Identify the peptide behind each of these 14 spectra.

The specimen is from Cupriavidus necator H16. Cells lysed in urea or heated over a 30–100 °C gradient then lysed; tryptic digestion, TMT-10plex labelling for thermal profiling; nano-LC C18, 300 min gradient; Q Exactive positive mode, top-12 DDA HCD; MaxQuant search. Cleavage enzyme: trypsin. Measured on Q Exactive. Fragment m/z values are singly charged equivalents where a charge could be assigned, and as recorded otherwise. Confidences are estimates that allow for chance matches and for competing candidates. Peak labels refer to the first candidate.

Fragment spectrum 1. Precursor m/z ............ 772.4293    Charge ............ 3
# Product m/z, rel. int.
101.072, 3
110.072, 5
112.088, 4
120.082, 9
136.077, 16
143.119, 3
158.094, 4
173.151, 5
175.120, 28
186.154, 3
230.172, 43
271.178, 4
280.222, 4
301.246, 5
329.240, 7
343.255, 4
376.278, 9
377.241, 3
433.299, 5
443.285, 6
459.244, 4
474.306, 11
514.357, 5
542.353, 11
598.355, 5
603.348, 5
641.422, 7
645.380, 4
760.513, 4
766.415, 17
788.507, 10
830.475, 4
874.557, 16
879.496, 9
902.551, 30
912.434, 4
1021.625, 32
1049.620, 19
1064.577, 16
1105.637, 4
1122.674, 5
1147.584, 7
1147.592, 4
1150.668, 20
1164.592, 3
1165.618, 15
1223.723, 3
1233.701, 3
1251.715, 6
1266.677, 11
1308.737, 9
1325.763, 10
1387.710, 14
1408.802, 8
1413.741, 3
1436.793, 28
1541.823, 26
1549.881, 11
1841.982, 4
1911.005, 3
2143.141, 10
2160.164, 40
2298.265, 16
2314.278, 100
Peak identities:
175.120 y1
474.306 y4
603.348 y5
766.415 y6
879.496 y7
1064.577 y9
1165.618 y10
1266.677 y11
1413.741 y12
788.507 b3
902.551 b4
1049.620 b5
1150.668 b6
1251.715 b7
1308.737 b8
1436.793 b9
1549.881 b10
1841.982 b12
158.094 y1-NH3
271.178 y2-NH3
1233.701 b7-H2O
1911.005 b13-H2O
760.513 a3
874.557 a4
1021.625 a5
1122.674 a6
1223.723 a7
1408.802 a9
101.072 imm Q
112.088 imm R-NH3
120.082 imm F
136.077 imm Y
230.172 cleaved tag
Match: (+229.16)-K(+229.16)SNNFTTGQIYESVIR (confidence 99%)
Modifications: a TMT 6/10/11-plex tag on the N-terminus and a TMT 6/10/11-plex tag on K1
Elemental formula: C97[13C]8H169N25[15N]2O31
Monoisotopic mass: 2314.2687 Da
Precursor error: -1.1 ppm
Intensity explained: 55%

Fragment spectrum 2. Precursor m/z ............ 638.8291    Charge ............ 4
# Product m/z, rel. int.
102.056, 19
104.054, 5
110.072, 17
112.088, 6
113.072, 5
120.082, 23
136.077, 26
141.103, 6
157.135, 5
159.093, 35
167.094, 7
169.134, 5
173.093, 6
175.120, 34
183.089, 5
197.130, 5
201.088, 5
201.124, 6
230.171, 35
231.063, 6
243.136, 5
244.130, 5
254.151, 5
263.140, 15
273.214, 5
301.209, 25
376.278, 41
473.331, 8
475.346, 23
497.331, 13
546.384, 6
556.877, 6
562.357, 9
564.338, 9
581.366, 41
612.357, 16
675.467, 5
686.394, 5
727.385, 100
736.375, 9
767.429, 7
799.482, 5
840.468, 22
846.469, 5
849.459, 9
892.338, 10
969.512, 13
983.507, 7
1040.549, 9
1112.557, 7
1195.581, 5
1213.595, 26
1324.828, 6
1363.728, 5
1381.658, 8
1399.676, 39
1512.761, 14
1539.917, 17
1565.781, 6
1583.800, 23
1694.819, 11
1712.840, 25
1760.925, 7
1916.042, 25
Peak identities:
175.120 y1
581.366 y4
767.429 y6
983.507 y8
1112.557 y9
1213.595 y10
1399.676 y11
1512.761 y12
1583.800 y13
1712.840 y14
301.209 b1
497.331 b3
612.357 b4
727.385 b5
840.468 b6
969.512 b7
1040.549 b8
564.338 y4-NH3
1195.581 y10-H2O
1381.658 y11-H2O
1565.781 y13-H2O
1694.819 y14-H2O
273.214 a1
169.134 PV-CO internal
173.093 EA-CO internal
197.130 PV internal
201.088 EA internal
231.063 DD internal
243.136 IE internal
102.056 imm E
110.072 imm H
112.088 imm R-NH3
159.093 imm W
230.171 cleaved tag
Match: (+229.16)-APVDDIEALWTESEADHIRR (confidence 99%)
Modifications: a TMT 6/10/11-plex tag on the N-terminus
Elemental formula: C108[13C]4H175N30[15N]O37
Monoisotopic mass: 2551.2870 Da
Precursor error: +0.1 ppm
Intensity explained: 66%

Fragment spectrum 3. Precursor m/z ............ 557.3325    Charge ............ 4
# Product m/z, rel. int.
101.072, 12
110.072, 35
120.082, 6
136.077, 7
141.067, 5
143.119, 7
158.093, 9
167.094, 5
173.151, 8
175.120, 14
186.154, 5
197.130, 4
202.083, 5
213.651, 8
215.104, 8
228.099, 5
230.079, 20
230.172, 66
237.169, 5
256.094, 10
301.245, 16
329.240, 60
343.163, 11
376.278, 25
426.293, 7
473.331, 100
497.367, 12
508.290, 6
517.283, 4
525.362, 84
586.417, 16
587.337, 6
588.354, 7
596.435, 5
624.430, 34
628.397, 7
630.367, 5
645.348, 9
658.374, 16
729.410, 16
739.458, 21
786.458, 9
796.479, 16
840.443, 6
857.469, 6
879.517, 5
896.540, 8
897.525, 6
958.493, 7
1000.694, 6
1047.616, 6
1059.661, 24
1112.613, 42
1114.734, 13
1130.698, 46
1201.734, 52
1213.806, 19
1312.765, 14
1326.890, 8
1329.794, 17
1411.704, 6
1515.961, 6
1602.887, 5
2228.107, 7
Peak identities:
376.278 y1
473.331 y2
237.169 y2++
588.354 y3
1059.661 y5
1130.698 y6
1201.734 y7
1329.794 y8
1602.887 y11
329.240 b1
426.293 b2
525.362 b3
624.430 b4
739.458 b5
796.479 b6
897.525 b7
1312.765 y8-NH3
879.517 b7-H2O
301.245 a1
497.367 a3
596.435 a4
197.130 PV internal
215.104 VD internal
587.337 NK(+229.16)D internal
658.374 ANK(+229.16)D internal
101.072 imm Q
230.172 cleaved tag
Match: (+229.16)-VPVVDGTQAANK(+229.16)DPK(+229.16) (confidence 99%)
Modifications: a TMT 6/10/11-plex tag on the N-terminus, a TMT 6/10/11-plex tag on K12 and a TMT 6/10/11-plex tag on K15
Elemental formula: C90[13C]12H171N22[15N]3O29
Monoisotopic mass: 2225.2988 Da
Precursor error: +0.9 ppm
Intensity explained: 64%

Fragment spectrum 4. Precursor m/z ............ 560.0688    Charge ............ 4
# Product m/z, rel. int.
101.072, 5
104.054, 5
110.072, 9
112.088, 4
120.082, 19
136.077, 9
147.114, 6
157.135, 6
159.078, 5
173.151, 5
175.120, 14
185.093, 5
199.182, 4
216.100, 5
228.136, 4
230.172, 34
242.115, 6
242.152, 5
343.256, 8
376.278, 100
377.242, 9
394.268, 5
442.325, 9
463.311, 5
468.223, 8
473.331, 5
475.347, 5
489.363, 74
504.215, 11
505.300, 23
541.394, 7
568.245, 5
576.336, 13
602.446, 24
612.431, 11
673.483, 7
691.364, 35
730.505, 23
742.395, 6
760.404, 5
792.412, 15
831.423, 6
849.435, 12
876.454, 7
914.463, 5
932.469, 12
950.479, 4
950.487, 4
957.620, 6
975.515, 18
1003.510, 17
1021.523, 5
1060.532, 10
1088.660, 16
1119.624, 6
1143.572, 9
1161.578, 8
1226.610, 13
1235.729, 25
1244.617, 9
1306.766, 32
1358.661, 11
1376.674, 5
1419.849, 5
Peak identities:
376.278 y1
489.363 y2
602.446 y3
673.483 y4
730.505 y5
377.242 b1
505.300 b2
576.336 b3
691.364 b4
792.412 b5
849.435 b6
950.479 b7
1021.523 b8
831.423 b6-H2O
932.469 b7-H2O
1003.510 b8-H2O
1060.532 b9-H2O
1161.578 b10-H2O
1376.674 b12-H2O
159.078 TG internal
216.100 TN internal
228.136 NL internal
242.152 LGA internal
101.072 imm Q
120.082 imm F
230.172 cleaved tag
Match: (+229.16)-FQADTGTAGTTNLGALLK(+229.16) (confidence 99%)
Modifications: a TMT 6/10/11-plex tag on the N-terminus and a TMT 6/10/11-plex tag on K18
Elemental formula: C93[13C]8H167N23[15N]2O31
Monoisotopic mass: 2236.2469 Da
Precursor error: -0.4 ppm
Intensity explained: 59%

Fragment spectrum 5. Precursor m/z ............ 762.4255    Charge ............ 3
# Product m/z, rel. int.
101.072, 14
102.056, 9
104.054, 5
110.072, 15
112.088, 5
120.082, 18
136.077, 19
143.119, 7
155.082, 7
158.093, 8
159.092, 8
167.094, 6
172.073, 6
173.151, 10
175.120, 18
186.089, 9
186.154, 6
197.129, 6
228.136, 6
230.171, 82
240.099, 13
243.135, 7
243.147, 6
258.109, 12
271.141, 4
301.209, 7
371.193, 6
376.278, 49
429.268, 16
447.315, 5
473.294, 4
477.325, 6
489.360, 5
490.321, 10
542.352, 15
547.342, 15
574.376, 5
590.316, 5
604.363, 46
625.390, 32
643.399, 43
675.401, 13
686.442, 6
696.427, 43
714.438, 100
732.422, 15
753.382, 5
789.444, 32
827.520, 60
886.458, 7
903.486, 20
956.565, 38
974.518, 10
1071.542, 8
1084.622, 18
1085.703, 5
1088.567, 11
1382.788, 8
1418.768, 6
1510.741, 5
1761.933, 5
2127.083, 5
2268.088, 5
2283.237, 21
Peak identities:
376.278 y1
490.321 y2
547.342 y3
604.363 y4
675.401 y5
732.422 y6
789.444 y7
903.486 y8
974.518 y9
1088.567 y10
301.209 b1
429.268 b3
542.352 b4
643.399 b5
714.438 b6
827.520 b7
956.565 b8
1084.622 b9
1382.788 b12
473.294 y2-NH3
886.458 y8-NH3
1071.542 y10-NH3
625.390 b5-H2O
696.427 b6-H2O
686.442 a6
158.093 NA-CO internal
172.073 NG internal
186.089 NA internal
228.136 LN internal
240.099 EQ-H2O internal
243.135 IE internal
258.109 EQ internal
371.193 IEQ internal
101.072 imm Q
102.056 imm E
230.171 cleaved tag
Match: (+229.16)-AGALTAIEQLNANGGAGGNK(+229.16) (confidence 99%)
Modifications: a TMT 6/10/11-plex tag on the N-terminus and a TMT 6/10/11-plex tag on K20
Elemental formula: C91[13C]8H167N27[15N]2O32
Monoisotopic mass: 2284.2541 Da
Precursor error: +0.2 ppm
Intensity explained: 78%

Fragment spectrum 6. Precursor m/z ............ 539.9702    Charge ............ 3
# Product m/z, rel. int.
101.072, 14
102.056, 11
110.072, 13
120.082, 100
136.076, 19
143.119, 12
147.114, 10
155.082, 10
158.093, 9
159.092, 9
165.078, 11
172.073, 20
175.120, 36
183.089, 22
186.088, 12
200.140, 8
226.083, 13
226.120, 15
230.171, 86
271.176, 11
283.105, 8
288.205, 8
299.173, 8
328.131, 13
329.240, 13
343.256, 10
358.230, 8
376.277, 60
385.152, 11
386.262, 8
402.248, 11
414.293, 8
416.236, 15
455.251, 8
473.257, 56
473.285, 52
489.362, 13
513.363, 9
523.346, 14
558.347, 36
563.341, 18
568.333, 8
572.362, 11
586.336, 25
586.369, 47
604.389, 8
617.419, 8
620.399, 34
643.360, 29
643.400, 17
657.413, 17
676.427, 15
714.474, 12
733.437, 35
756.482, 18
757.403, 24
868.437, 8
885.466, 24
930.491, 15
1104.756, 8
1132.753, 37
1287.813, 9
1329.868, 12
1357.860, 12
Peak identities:
175.120 y1
288.205 y2
402.248 y3
473.285 y4
586.369 y5
733.437 y6
416.236 b2
473.257 b3
586.336 b4
643.360 b5
757.403 b6
885.466 b7
158.093 y1-NH3
271.176 y2-NH3
455.251 b3-H2O
568.333 b4-H2O
868.437 b7-NH3
558.347 a4
172.073 GN internal
186.088 AN internal
299.173 LAN internal
101.072 imm Q
102.056 imm E
120.082 imm F
230.171 cleaved tag
Match: (+229.16)-GEGLGNQFLANIR (confidence 99%)
Modifications: a TMT 6/10/11-plex tag on the N-terminus
Elemental formula: C68[13C]4H117N20[15N]O21
Monoisotopic mass: 1616.8837 Da
Precursor error: +3.1 ppm
Intensity explained: 55%

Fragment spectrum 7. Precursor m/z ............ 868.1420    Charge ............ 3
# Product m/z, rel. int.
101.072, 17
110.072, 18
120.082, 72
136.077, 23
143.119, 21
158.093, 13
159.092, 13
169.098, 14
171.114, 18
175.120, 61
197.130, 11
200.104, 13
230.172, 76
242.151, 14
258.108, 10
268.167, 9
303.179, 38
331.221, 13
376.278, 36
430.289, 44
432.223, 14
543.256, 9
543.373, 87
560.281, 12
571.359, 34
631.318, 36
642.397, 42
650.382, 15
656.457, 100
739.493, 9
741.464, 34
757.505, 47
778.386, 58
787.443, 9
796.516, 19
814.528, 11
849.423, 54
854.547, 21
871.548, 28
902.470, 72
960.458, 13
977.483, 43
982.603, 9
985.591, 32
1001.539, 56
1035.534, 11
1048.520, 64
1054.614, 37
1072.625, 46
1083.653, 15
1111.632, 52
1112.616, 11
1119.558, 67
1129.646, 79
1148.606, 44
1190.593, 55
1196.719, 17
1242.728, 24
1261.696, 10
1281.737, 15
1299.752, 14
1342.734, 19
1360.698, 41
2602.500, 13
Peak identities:
175.120 y1
303.179 y3
432.223 y4
560.281 y5
631.318 y6
778.386 y7
849.423 y8
977.483 y9
1048.520 y10
1119.558 y11
1190.593 y12
1360.698 y14
331.221 b1
430.289 b2
543.373 b3
656.457 b4
757.505 b5
814.528 b6
871.548 b7
985.591 b8
1072.625 b9
1129.646 b10
1242.728 b11
1299.752 b12
158.093 y1-NH3
543.256 y5-NH3
960.458 y9-NH3
739.493 b5-H2O
796.516 b6-H2O
1054.614 b9-H2O
1111.632 b10-H2O
1112.616 b10-NH3
1281.737 b12-H2O
143.119 GI-CO internal
171.114 GI internal
200.104 AQ internal
242.151 GLA internal
258.108 QE internal
101.072 imm Q
120.082 imm F
230.172 cleaved tag
Match: (+229.16)-TVLITGGNSGIGLAAAQAFAQEGAR (confidence 99%)
Modifications: a TMT 6/10/11-plex tag on the N-terminus
Elemental formula: C110[13C]4H189N32[15N]O36
Monoisotopic mass: 2601.4078 Da
Precursor error: -1.4 ppm
Intensity explained: 73%

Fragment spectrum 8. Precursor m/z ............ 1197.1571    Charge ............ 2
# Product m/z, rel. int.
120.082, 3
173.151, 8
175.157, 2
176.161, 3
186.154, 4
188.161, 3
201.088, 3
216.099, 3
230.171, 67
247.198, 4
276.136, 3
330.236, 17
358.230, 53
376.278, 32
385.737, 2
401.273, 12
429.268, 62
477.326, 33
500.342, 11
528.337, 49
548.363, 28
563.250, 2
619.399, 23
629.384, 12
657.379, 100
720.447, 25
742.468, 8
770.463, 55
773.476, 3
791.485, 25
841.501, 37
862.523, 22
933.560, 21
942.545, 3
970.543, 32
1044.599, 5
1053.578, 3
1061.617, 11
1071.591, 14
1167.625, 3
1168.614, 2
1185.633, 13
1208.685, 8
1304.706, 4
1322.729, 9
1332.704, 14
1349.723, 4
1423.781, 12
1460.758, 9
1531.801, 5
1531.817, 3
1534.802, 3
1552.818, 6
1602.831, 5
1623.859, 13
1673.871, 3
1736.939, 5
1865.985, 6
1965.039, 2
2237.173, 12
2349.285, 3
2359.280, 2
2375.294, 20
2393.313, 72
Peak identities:
376.278 y1
477.326 y2
548.363 y3
619.399 y4
720.447 y5
791.485 y6
862.523 y7
933.560 y8
1061.617 y9
1208.685 y10
1322.729 y11
1423.781 y12
1552.818 y13
1623.859 y14
1736.939 y15
1865.985 y16
1965.039 y17
358.230 b1
429.268 b2
528.337 b3
657.379 b4
770.463 b5
841.501 b6
970.543 b7
1071.591 b8
1185.633 b9
1332.704 b10
1460.758 b11
1531.801 b12
1602.831 b13
1673.871 b14
773.476 y6-H2O
1044.599 y9-NH3
1534.802 y13-H2O
1053.578 b8-H2O
1167.625 b9-H2O
1168.614 b9-NH3
330.236 a1
401.273 a2
500.342 a3
629.384 a4
742.468 a5
942.545 a7
1304.706 a10
2393.313 precursor
201.088 AE internal
216.099 TN internal
276.136 FQ internal
120.082 imm F
230.171 cleaved tag
Match: (+229.16)-QAVEIAETNFQAAATAATK(+229.16) (confidence 99%)
Modifications: a TMT 6/10/11-plex tag on the N-terminus and a TMT 6/10/11-plex tag on K19
Elemental formula: C99[13C]8H175N25[15N]2O34
Monoisotopic mass: 2392.3004 Da
Precursor error: -0.3 ppm
Intensity explained: 93%

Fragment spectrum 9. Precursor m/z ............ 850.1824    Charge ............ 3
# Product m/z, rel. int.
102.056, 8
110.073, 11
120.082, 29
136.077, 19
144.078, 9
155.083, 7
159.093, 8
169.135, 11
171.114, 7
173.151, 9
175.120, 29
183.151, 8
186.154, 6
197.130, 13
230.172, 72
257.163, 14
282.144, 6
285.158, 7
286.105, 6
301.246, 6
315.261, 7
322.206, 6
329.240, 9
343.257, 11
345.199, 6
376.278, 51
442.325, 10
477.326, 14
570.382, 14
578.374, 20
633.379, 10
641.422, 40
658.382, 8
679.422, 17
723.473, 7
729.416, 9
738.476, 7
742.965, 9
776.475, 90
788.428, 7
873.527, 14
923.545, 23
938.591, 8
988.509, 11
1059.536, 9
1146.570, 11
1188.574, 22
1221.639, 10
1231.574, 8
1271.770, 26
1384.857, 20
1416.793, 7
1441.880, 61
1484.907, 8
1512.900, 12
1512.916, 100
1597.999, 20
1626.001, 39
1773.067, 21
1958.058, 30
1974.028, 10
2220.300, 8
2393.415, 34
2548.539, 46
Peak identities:
376.278 y1
477.326 y2
578.374 y3
679.422 y4
776.475 y5
923.545 y6
2220.300 y19
329.240 b1
1271.770 b10
1384.857 b11
1441.880 b12
1512.916 b13
1626.001 b14
1773.067 b15
723.473 b5-NH3
301.246 a1
1597.999 a14
2548.539 precursor
171.114 LG internal
120.082 imm F
136.077 imm Y
230.172 cleaved tag
Match: (+229.16)-VAAIRPSYLALGAIFPTTTK(+229.16) (confidence 99%)
Modifications: a TMT 6/10/11-plex tag on the N-terminus and a TMT 6/10/11-plex tag on K20
Elemental formula: C114[13C]8H200N26[15N]2O30
Monoisotopic mass: 2547.5194 Da
Precursor error: +2.3 ppm
Intensity explained: 59%

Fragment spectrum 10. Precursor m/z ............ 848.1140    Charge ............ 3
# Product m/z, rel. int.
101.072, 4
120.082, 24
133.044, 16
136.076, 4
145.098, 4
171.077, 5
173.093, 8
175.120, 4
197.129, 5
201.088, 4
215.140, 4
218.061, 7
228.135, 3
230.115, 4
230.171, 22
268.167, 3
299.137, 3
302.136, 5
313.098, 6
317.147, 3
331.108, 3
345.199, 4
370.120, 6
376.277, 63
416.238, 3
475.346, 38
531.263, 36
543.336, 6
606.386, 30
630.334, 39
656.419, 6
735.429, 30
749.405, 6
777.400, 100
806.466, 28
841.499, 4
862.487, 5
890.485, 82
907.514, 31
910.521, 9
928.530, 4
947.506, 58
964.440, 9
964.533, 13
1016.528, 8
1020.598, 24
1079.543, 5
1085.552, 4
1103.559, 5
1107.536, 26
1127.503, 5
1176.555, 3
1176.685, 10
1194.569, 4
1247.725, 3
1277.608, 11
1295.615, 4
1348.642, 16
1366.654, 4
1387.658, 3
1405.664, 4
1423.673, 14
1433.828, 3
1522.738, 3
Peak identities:
376.277 y1
475.346 y2
606.386 y3
735.429 y4
806.466 y5
907.514 y6
1020.598 y7
1176.685 y9
1247.725 y10
345.199 b1
416.238 b2
531.263 b3
630.334 b4
777.400 b5
890.485 b6
947.506 b7
1107.536 b8
1194.569 b9
1295.615 b10
1366.654 b11
1423.673 b12
1522.738 b13
1176.555 b9-H2O
1277.608 b10-H2O
1348.642 b11-H2O
1405.664 b12-H2O
749.405 a5
862.487 a6
1079.543 a8
145.098 TA-CO internal
173.093 TA internal
197.129 LT-H2O internal
201.088 AE internal
215.140 LT internal
218.061 GC(+57.02) internal
228.135 AGV internal
230.115 TAG internal
302.136 TAE internal
317.147 STAG internal
120.082 imm F
133.044 imm C(cam)
230.171 cleaved tag
Match: (+229.16)-DADVFLGC(+57.02)STAGVLTAEMVK(+229.16) (confidence 99%)
Modifications: a TMT 6/10/11-plex tag on the N-terminus, carbamidomethylation on C8 and a TMT 6/10/11-plex tag on K20
Elemental formula: C105[13C]8H186N24[15N]2O35S2
Monoisotopic mass: 2541.3224 Da
Precursor error: -0.9 ppm
Intensity explained: 87%

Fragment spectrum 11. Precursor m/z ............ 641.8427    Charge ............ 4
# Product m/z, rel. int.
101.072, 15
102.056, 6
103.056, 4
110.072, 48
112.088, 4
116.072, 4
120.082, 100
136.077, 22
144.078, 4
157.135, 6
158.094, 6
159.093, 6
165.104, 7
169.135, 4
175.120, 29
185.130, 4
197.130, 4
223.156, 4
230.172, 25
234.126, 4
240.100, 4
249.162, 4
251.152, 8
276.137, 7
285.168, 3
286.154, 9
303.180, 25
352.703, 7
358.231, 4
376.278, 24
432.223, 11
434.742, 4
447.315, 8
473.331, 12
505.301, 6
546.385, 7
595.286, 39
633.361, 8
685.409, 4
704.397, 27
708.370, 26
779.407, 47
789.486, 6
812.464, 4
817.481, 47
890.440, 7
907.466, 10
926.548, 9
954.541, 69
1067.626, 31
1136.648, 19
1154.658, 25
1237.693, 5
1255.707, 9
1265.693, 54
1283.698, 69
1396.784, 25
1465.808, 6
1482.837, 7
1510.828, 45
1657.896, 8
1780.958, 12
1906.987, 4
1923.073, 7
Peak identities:
175.120 y1
303.180 y2
432.223 y3
595.286 y4
708.370 y5
779.407 y6
907.466 y7
358.231 b2
505.301 b3
633.361 b4
704.397 b5
817.481 b6
954.541 b7
1067.626 b8
1154.658 b9
1283.698 b10
1396.784 b11
1510.828 b12
1657.896 b13
158.094 y1-NH3
285.168 y2-H2O
286.154 y2-NH3
890.440 y7-NH3
1136.648 b9-H2O
1265.693 b10-H2O
789.486 a6
926.548 a7
1255.707 a10
1482.837 a12
157.135 AI-CO internal
185.130 AI internal
223.156 IH-CO internal
251.152 IH internal
276.137 FQ internal
101.072 imm Q
102.056 imm E
110.072 imm H
112.088 imm R-NH3
120.082 imm F
136.077 imm Y
230.172 cleaved tag
Match: (+229.16)-AGFQAIHLSEINFQALYEQR (confidence 99%)
Modifications: a TMT 6/10/11-plex tag on the N-terminus
Elemental formula: C114[13C]4H179N30[15N]O33
Monoisotopic mass: 2563.3386 Da
Precursor error: +1.2 ppm
Intensity explained: 86%

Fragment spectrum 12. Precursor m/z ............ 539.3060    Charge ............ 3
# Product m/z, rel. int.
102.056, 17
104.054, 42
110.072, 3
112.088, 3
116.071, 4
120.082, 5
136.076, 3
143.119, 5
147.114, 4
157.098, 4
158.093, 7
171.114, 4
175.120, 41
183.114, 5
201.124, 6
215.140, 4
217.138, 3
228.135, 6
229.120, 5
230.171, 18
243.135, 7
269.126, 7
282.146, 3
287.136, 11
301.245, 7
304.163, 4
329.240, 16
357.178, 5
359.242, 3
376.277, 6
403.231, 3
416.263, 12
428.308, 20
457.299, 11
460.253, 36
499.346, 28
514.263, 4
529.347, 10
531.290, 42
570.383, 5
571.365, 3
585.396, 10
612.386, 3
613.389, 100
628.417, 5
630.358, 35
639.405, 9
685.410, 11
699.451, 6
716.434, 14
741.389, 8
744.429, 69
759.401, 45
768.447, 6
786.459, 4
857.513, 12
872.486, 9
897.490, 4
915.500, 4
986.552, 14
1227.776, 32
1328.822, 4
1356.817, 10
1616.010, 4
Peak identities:
175.120 y1
304.163 y2
403.231 y3
460.253 y4
531.290 y5
630.358 y6
759.401 y7
872.486 y8
329.240 b1
428.308 b2
499.346 b3
613.389 b4
744.429 b5
857.513 b6
986.552 b7
158.093 y1-NH3
287.136 y2-NH3
514.263 y5-NH3
741.389 y7-H2O
301.245 a1
585.396 a4
716.434 a5
143.119 VA-CO internal
157.098 GV internal
171.114 VA internal
201.124 EV-CO internal
215.140 LE-CO internal
228.135 VAG internal
229.120 EV internal
243.135 LE internal
357.178 EVAG internal
102.056 imm E
104.054 imm M
112.088 imm R-NH3
230.171 cleaved tag
Match: (+229.16)-VVANMLEVAGVER (confidence 99%)
Modifications: a TMT 6/10/11-plex tag on the N-terminus
Elemental formula: C67[13C]4H123N18[15N]O21S
Monoisotopic mass: 1614.8966 Da
Precursor error: -0.3 ppm
Intensity explained: 78%

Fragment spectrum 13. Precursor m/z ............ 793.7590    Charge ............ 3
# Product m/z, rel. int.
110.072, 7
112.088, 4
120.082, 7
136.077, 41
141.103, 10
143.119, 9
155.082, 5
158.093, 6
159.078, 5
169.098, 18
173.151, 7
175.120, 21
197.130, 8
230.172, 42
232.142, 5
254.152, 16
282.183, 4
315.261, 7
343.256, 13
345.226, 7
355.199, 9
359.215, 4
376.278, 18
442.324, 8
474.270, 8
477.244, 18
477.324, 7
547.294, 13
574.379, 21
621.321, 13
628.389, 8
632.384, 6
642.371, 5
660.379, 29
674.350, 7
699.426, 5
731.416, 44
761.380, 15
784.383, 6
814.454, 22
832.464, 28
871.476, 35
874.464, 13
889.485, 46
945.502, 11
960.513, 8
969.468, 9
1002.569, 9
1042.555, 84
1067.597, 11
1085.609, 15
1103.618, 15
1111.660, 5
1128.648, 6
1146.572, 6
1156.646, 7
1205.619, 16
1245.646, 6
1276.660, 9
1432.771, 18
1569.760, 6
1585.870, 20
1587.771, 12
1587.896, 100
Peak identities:
175.120 y1
232.142 y2
345.226 y3
474.270 y4
674.350 y6
761.380 y7
874.464 y8
945.502 y9
1042.555 y10
1205.619 y11
1276.660 y12
960.513 y19++
359.215 b1
547.294 b3
660.379 b4
731.416 b5
832.464 b6
889.485 b7
1002.569 b8
1103.618 b9
158.093 y1-NH3
642.371 b4-H2O
814.454 b6-H2O
871.476 b7-H2O
1085.609 b9-H2O
1156.646 b10-H2O
632.384 a4
141.103 PA-CO internal
159.078 TG internal
169.098 PA internal
282.183 PAL internal
112.088 imm R-NH3
136.077 imm Y
230.172 cleaved tag
Match: (+229.16)-ETSLATGLTAYPALSAEEIGR (confidence 99%)
Modifications: a TMT 6/10/11-plex tag on the N-terminus
Elemental formula: C101[13C]4H172N25[15N]O36
Monoisotopic mass: 2378.2532 Da
Precursor error: +0.8 ppm
Intensity explained: 61%

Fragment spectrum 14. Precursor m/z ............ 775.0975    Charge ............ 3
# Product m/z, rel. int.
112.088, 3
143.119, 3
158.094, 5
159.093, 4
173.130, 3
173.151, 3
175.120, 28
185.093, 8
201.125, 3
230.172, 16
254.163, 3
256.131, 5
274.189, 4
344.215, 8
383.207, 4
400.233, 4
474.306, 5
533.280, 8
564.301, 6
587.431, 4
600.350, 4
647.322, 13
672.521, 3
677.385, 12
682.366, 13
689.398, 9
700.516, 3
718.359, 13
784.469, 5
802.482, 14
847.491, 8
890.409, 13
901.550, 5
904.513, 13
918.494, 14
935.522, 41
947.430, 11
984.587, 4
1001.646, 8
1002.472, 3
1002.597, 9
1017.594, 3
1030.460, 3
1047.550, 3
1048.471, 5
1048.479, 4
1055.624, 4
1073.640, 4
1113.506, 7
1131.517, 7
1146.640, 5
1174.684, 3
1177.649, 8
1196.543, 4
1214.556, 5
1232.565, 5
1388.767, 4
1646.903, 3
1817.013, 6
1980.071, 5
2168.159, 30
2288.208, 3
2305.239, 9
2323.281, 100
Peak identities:
175.120 y1
400.233 y4
682.366 y7
935.522 y9
1177.649 y11
1646.903 y16
1817.013 y18
1980.071 y19
344.215 b1
564.301 b3
677.385 b4
847.491 b6
904.513 b7
1017.594 b8
1146.640 b9
1388.767 b11
158.094 y1-NH3
383.207 y4-NH3
918.494 y9-NH3
2323.281 precursor
112.088 imm R-NH3
230.172 cleaved tag
Match: (+229.16)-NYGLVAGIELEPRPGQPGAR (confidence 99%)
Modifications: a TMT 6/10/11-plex tag on the N-terminus
Elemental formula: C100[13C]4H168N29[15N]O30
Monoisotopic mass: 2322.2647 Da
Precursor error: +2.6 ppm
Intensity explained: 54%